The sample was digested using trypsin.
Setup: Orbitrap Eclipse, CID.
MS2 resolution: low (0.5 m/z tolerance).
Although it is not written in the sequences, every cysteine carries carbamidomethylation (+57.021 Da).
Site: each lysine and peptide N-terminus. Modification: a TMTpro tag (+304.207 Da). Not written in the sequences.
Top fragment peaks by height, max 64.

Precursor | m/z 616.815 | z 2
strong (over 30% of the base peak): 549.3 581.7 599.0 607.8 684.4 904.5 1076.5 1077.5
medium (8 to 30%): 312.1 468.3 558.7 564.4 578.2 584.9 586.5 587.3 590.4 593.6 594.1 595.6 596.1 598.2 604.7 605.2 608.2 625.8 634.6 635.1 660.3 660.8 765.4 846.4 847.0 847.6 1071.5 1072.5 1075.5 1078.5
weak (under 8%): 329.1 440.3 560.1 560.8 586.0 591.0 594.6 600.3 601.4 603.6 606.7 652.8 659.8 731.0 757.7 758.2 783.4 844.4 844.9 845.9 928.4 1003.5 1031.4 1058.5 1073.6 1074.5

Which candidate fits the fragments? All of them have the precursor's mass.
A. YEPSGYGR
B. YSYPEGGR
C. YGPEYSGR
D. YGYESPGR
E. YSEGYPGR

Selected: E, YSEGYPGR.

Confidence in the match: 90%
Assigned peaks:
y3 +PGR 329.1
y5 +GY 549.3
y7 +SE 765.4
b1 +Y 468.3
b3 +SE 684.4
b5 +GY 904.5
b7 +PG 1058.5
y3-NH3 312.1
y6-H2O 660.3
a1 440.3
prec-H2O 2+ 607.8